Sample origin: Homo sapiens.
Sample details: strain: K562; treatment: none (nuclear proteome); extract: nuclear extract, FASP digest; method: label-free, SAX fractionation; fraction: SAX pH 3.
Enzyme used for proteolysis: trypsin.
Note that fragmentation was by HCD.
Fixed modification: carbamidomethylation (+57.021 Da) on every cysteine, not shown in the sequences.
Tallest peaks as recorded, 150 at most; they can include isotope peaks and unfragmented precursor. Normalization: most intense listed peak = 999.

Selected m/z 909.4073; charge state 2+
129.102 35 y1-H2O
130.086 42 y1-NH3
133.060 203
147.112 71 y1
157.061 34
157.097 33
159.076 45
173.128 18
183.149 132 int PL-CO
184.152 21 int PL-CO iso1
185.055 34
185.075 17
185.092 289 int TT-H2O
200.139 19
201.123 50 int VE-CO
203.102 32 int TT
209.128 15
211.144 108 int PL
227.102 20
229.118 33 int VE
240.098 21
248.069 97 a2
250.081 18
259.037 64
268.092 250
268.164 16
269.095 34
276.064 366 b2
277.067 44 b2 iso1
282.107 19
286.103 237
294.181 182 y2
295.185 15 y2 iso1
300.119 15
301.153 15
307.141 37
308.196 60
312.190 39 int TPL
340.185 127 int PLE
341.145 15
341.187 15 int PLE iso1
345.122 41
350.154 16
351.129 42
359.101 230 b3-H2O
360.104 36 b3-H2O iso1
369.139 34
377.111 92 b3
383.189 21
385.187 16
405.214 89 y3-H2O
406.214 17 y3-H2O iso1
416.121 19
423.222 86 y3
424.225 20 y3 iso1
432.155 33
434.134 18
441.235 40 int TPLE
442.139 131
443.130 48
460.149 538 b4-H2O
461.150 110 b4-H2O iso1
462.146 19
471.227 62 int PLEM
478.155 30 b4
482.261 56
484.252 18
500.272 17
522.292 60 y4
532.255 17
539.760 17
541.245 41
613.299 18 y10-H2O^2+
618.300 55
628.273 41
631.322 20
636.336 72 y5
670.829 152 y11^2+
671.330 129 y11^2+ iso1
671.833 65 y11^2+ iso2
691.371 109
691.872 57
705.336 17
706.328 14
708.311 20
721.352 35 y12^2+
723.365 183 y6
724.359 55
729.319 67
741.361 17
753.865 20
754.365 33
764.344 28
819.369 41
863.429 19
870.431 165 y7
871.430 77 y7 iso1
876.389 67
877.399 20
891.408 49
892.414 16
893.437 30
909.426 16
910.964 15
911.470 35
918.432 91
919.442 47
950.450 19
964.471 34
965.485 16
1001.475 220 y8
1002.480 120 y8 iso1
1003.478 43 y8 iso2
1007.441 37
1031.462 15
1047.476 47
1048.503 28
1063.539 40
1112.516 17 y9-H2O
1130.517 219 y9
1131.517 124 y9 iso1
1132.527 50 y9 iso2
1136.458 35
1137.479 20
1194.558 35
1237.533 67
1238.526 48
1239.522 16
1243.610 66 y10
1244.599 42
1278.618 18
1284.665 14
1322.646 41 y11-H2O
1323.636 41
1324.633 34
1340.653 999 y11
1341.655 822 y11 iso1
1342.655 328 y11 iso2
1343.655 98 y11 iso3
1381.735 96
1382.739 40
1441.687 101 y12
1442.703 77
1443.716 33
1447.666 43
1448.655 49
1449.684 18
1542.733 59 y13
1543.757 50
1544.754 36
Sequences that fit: {"DCTTPLEMFSNVEFK": "very strong"}
Monoisotopic mass: 1816.8012 Da
Precursor mass error: -0.6 ppm
Matched intensity: 65%
Bond coverage: 13 of 14
Protein match: ATPase family AAA domain-containing protein 5 (ATAD5, Q96QE3)
Species: Homo sapiens